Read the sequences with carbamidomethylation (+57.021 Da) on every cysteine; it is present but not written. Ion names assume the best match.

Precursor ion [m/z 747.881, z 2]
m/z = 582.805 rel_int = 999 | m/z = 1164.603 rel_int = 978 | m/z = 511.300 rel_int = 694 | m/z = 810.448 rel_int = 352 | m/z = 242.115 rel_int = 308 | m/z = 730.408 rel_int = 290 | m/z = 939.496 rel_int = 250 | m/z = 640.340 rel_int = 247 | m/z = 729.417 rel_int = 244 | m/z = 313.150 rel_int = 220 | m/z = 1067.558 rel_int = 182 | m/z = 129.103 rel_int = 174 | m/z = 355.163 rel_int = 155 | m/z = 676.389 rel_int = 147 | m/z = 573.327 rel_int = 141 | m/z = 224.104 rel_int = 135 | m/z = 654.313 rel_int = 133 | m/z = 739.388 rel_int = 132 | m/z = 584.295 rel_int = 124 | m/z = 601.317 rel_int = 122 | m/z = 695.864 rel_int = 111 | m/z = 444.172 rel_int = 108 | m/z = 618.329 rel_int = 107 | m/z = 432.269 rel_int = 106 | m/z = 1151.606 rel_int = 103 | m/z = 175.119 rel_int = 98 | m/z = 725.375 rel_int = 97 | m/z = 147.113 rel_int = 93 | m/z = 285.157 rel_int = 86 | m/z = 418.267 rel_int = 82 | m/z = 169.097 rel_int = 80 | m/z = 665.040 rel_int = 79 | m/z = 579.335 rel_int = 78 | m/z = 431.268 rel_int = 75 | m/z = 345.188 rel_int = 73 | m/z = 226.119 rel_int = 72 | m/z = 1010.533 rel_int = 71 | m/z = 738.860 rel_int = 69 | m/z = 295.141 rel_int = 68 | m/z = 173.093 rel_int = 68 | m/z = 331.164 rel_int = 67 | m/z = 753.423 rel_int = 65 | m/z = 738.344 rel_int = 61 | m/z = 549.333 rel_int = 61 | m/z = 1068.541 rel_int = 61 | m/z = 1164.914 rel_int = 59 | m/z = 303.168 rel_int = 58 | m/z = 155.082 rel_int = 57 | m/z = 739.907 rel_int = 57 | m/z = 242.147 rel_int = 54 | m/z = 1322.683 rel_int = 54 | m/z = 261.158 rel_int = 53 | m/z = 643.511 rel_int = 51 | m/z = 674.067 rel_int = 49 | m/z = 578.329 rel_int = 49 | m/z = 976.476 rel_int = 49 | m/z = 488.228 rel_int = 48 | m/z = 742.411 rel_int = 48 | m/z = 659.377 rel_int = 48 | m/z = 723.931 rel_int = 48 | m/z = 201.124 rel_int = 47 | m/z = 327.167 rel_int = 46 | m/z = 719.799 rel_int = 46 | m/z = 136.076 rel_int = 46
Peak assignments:
- 175.12: y1 +R
- 511.30: y5
- 640.34: y6 +E
- 753.42: y7 +L
- 810.45: y8 +G
- 939.50: y9 +E
- 1010.53: y10 +A
- 1067.56: y11 +G
- 1164.60: y12 +P
- 582.81: y12²⁺
- 618.33: y13²⁺ +A
- 1322.68: y14 +S
- 173.09: b2 +AT
- 331.16: b4 +SA
- 155.08: b2-H2O
- 242.12: b3-H2O
- 313.15: b4-H2O
- 303.17: a4
- 169.10: internal AP
- 226.12: internal APG
- 355.16: internal PGAE
ID: ATSAPGAEGLEPPAAR - high, 99%
Modified residues: none; Elemental formula: C63H103N19O23; Intensity explained: 57%; Source protein: Cyclic GMP-AMP synthase (CGAS, Q8N884); Position in protein: 96-111; Protein's organism: Homo sapiens; Neutral mass: 1493.747 Da; Termini: one end was not made by the enzyme; Residues the ladder does not order: A1-T2, P12-A15

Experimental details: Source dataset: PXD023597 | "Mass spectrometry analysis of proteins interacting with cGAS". The specimen is from Homo sapiens. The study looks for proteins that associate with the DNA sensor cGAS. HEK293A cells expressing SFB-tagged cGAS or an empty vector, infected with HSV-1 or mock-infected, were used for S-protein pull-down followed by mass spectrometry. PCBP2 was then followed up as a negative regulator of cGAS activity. Cell lysates immunoprecipitated with S-protein agarose; eluates separated by SDS-PAGE, whole lane cut into 2-mm slices, trypsin-digested, analysed by LC-MS/MS on an Orbitrap Elite; searched with Proteome Discoverer 2.3 against human UniProt. Sample details: strain: HEK293A; material: cell lysate immunoprecipitate; extract: S-protein agarose pull-down, SDS-PAGE gel slices, trypsin digest. Digestion protease: trypsin. Mass spectrometer LTQ Orbitrap Elite, fragmentation HCD.